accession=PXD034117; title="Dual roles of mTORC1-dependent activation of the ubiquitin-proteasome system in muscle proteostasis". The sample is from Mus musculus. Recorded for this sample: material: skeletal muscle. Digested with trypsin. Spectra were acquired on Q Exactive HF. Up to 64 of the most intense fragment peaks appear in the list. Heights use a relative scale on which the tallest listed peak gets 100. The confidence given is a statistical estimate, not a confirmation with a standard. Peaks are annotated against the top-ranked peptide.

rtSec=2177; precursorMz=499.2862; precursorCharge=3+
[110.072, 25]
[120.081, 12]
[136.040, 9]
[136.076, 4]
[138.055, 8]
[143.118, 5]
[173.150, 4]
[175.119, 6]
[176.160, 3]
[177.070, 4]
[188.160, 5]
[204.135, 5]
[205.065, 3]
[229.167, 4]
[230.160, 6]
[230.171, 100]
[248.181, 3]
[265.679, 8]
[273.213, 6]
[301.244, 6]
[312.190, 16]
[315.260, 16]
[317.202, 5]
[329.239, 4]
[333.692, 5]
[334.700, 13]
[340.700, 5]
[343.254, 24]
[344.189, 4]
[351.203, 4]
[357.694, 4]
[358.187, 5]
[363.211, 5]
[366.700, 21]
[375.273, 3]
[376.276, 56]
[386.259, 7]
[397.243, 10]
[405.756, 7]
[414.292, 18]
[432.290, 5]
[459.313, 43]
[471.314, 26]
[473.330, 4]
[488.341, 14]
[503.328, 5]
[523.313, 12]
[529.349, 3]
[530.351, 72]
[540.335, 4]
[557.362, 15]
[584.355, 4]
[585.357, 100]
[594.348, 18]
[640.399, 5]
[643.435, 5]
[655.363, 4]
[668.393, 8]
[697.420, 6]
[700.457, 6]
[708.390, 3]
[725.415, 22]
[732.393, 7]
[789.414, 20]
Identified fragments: {"y1 +K[+229.1629]": 376.276, "y2 +M[+15.9949]": 523.313, "y3 +A": 594.348, "b1 +[+229.1629]-I": 343.254, "b2 +A": 414.292, "b3 +G": 471.314, "b4 +N": 585.357, "b5 +M[+15.9949]": 732.393, "b6 +G": 789.414, "y2-CH4SO": 459.313, "y3-CH4SO": 530.351, "y4-CH4SO": 643.435, "y5-CH4SO": 700.457, "b5-CH4SO": 668.393, "b6-CH4SO": 725.415, "a1": 315.260, "a4": 557.362, "tag ion": 230.171}
Sequence: [+229.1629]-IAGNM[+15.9949]GLAM[+15.9949]K[+229.1629] [0.99]
Theoretical neutral mass: 1494.8304 Da; Mass error: +4.3 ppm; Bond coverage: 9 of 9; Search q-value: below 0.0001; Protein match: Sterol carrier protein 2 (Scp2, P32020); Residues: 525-534; Precursor neutral mass: 1494.837 Da